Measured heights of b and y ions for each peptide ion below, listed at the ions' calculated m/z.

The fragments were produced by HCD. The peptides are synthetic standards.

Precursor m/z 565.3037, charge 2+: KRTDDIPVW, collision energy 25
BEGIN PEAKS
205.097	42 y_1
285.203	1 b_2
304.166	3 y_2
308.656	1 b_5^2
365.198	4 b_6^2
401.218	41 y_3
413.725	49 b_7^2
463.259	100 b_8^2
501.278	3 b_4
514.302	5 y_4
616.305	19 b_5
729.389	69 b_6
826.442	3 b_7
925.510	63 b_8
1001.505	1 y_8
END PEAKS

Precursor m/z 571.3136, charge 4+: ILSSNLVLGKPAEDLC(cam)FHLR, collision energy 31
BEGIN PEAKS
175.119	38 y_1
227.175	61 b_2
288.203	16 y_2
423.226	18 y_6^2
425.262	17 y_3
515.282	19 b_5
629.306	60 y_10^2
686.026	22 y_18^3
693.353	21 y_11^2
721.864	57 y_12^2
723.721	11 y_19^3
732.361	22 y_5
778.406	100 y_13^2
827.940	54 y_14^2
845.445	17 y_6
884.482	17 y_15^2
941.504	15 y_16^2
1257.604	38 y_10
END PEAKS

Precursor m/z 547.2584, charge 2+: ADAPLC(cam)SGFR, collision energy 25
BEGIN PEAKS
175.119	1 y_1
187.071	12 b_2
258.108	9 b_3
355.161	2 b_4
370.181	1 y_6^2
379.209	3 y_3
418.708	100 y_7^2
454.226	48 y_8^2
466.241	9 y_4
468.245	2 b_5
511.740	1 y_9^2
626.271	18 y_5
628.276	1 b_6
739.356	14 y_6
836.408	40 y_7
907.445	7 y_8
END PEAKS

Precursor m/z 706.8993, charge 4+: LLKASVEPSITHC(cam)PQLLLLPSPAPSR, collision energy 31
BEGIN PEAKS
175.119	4 y_1
227.175	5 b_2
262.151	6 y_2
264.150	13 y_5^2
307.666	2 y_6^2
355.270	2 b_3
356.193	18 y_7^2
359.204	7 y_3
371.229	2 b_7^2
412.735	2 y_8^2
426.307	4 b_4
430.241	2 y_4
511.941	1 b_14^3
513.340	2 b_5
527.294	30 y_5
554.628	3 b_15^3
592.322	2 b_16^3
612.408	3 b_6
614.326	11 y_6
711.378	100 y_7
718.882	4 b_13^2
741.451	7 b_7
767.408	2 b_14^2
824.462	7 y_8
831.438	21 b_15^2
843.461	1 y_15^2
887.980	21 b_16^2
937.547	4 y_9
944.522	16 b_17^2
1001.064	5 b_18^2
1436.757	1 b_13
END PEAKS

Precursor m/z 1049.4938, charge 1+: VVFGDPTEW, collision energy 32
BEGIN PEAKS
199.144	34 b_2
205.097	23 y_1
334.140	15 y_2
346.213	4 b_3
403.234	2 b_4
435.187	11 y_3
518.261	14 b_5
532.240	100 y_4
615.314	1 b_6
647.267	29 y_5
716.361	4 b_7
845.404	5 b_8
851.357	5 y_7
950.425	1 y_8
END PEAKS

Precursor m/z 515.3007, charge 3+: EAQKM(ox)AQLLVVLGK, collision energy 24
BEGIN PEAKS
147.113	1 y_1
201.087	5 b_2
204.134	14 y_2
258.181	6 y_5^2
314.723	12 y_6^2
317.218	22 y_3
371.265	6 y_7^2
402.189	14 b_7^2
416.287	42 y_4
435.295	2 y_8^2
458.731	16 b_8^2
515.273	24 b_9^2
515.355	100 y_5
564.808	4 b_10^2
608.378	25 y_11^2
628.439	89 y_6
672.408	16 y_12^2
675.313	4 b_6
707.926	4 y_13^2
741.523	65 y_7
803.372	10 b_7
869.582	5 y_8
916.456	8 b_8
END PEAKS

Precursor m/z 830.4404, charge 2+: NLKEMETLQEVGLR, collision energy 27
BEGIN PEAKS
175.119	7 y_1
228.134	18 b_2
288.203	2 y_2
345.224	19 y_3
356.229	10 b_3
444.293	13 y_4
485.272	34 b_4
573.336	12 y_5
588.308	2 y_10^2
616.312	14 b_5
701.394	22 y_6
716.877	100 y_12^2
745.355	14 b_6
773.419	16 y_13^2
814.478	16 y_7
846.403	4 b_7
915.526	36 y_8
959.487	5 b_8
1044.568	36 y_9
1087.545	3 b_9
1175.609	63 y_10
1216.588	3 b_10
1304.651	91 y_11
1315.656	6 b_11
1432.746	20 y_12
1485.762	2 b_13
END PEAKS

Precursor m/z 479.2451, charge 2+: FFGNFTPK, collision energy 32
BEGIN PEAKS
147.113	7 y_1
244.166	83 y_2
295.144	11 b_2
303.666	1 y_5^2
345.213	14 y_3
352.166	2 b_3
405.711	3 y_7^2
466.208	2 b_4
492.282	4 y_4
606.325	6 y_5
613.277	1 b_5
663.346	100 y_6
810.414	36 y_7
END PEAKS

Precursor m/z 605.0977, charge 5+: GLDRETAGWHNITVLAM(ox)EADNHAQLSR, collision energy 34
BEGIN PEAKS
171.113	7 b_2
175.119	19 y_1
262.151	22 y_2
286.140	2 b_3
286.145	2 b_5^2
336.669	1 b_6^2
356.198	16 y_6^2
372.188	2 b_7^2
375.181	2 b_10^3
375.235	25 y_3
413.220	24 y_7^2
429.863	6 y_11^3
442.241	1 b_4
453.542	4 y_12^3
470.733	20 y_8^2
484.572	5 b_13^3
491.237	2 y_13^3
493.738	2 b_9^2
503.294	40 y_4
506.252	52 y_9^2
562.268	59 b_10^2
570.773	53 y_10^2
571.283	33 b_5
574.331	54 y_5
619.289	100 b_11^2
644.291	39 y_11^2
672.331	4 b_6
675.831	54 b_12^2
679.810	26 y_12^2
711.390	19 y_6
726.355	53 b_13^2
736.352	5 y_13^2
743.368	5 b_7
775.889	35 b_14^2
800.390	5 b_8
825.433	13 y_7
832.431	19 b_15^2
867.950	8 b_16^2
940.460	11 y_8
941.467	6 b_17^2
986.469	18 b_9
1011.497	9 y_9
1123.528	6 b_10
1140.539	7 y_10
END PEAKS

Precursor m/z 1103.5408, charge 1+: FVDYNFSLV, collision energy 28
BEGIN PEAKS
231.170	5 y_2
247.144	33 b_2
318.202	10 y_3
362.171	100 b_3
465.271	8 y_4
525.234	23 b_4
579.314	8 y_5
639.277	77 b_5
786.346	95 b_6
873.378	28 b_7
986.462	23 b_8
END PEAKS